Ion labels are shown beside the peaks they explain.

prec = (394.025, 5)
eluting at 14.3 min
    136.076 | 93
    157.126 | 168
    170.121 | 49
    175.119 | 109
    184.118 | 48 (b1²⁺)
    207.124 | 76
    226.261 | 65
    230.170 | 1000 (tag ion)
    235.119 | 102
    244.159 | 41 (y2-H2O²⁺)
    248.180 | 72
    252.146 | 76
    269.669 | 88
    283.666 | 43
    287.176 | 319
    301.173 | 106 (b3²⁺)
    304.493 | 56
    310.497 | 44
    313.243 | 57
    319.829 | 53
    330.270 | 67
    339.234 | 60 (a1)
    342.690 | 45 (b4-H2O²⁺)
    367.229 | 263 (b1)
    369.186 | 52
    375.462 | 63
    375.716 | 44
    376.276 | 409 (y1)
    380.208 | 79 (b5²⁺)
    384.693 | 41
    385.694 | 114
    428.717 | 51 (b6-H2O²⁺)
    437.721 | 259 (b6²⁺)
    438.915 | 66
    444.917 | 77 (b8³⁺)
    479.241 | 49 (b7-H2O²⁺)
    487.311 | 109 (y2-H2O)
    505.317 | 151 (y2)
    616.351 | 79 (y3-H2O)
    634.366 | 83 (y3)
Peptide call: [TMT6plex]-HPHTGDTK[TMT6plex]EEK[TMT6plex]
Est. probability: 99%
Modified residues: a TMT 6/10/11-plex tag on the N-terminus, a TMT 6/10/11-plex tag on K8 and a TMT 6/10/11-plex tag on K11; Monoisotopic mass: 1965.0888 Da; Source protein: Death-associated protein 1 (DAP, P51397); Location: 30-40; Species: Homo sapiens; Order not fixed by the main ion series: P2-H3, T4-G5, T7-K8

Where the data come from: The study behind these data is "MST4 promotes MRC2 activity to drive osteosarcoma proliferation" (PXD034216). The analysed material came from Homo sapiens. Recorded for this sample: strain: SaOS-2; material: osteosarcoma cells; tmt mix: MST4 overexpression and empty vector control, three replicates each. Proteolytic enzyme: trypsin. Measured on Orbitrap Fusion (HCD).